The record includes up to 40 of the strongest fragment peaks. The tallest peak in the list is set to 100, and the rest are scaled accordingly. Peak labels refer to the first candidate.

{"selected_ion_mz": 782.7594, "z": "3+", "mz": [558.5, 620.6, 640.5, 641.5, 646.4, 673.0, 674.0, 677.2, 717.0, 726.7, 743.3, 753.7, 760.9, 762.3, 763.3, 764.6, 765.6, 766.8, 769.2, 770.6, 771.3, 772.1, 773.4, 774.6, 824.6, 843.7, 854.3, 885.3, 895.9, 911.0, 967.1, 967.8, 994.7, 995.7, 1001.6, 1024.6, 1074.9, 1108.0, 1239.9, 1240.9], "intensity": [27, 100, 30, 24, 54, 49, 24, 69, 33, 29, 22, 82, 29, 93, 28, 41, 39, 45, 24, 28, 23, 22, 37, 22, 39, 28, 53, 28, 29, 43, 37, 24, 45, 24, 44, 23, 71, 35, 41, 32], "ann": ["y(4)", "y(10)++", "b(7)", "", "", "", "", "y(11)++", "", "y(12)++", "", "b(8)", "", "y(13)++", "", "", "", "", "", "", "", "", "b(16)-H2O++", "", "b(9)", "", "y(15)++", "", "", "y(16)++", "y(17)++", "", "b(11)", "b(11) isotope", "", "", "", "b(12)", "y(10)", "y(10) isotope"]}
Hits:
#1 GADAVLLIAAVLPDQDLLYM[Oxidation]TK [90%]
Elemental formula: C106H176N24O33S
Mass error: +0.5 ppm
Intensity explained: 52%
Bonds covered: 9 of 21
Observed mass: 2345.256 Da
Stretches of unproven order: G1-V5, P13-L18, Y19-K22

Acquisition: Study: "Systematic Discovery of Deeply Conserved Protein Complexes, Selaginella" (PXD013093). The sample material stems from Selaginella moellendorffii. Recorded for this sample: run type: fraction series; material: green tissue; extract: native protein extract, size exclusion chromatography; fraction: SEC fraction 26. The digestion used trypsin. Instrument for these spectra: Orbitrap Fusion Lumos. The fragment scans are low resolution (about ±0.5 m/z).